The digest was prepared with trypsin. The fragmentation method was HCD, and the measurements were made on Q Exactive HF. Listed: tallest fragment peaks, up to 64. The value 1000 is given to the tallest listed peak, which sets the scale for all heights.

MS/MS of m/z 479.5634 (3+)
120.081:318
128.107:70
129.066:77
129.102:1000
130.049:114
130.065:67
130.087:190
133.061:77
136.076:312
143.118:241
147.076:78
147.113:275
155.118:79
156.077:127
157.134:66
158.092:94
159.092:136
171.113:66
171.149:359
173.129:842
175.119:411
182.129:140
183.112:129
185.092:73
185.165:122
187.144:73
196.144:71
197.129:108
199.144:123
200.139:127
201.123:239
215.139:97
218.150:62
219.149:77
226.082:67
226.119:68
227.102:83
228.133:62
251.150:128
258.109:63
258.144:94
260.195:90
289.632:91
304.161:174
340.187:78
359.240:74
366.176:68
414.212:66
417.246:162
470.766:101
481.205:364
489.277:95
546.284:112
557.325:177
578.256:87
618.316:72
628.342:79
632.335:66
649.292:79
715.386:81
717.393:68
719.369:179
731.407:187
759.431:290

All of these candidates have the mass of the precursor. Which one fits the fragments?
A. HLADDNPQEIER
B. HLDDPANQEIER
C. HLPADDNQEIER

The answer is B.

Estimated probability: 0.99
Peak annotations: y1-NH3 158.092; y1 175.119; b2 251.150; b5++ 289.632; y2 304.161; b3 366.176; y3 417.246; b4 481.205; y4 546.284; b5 578.256; b6 649.292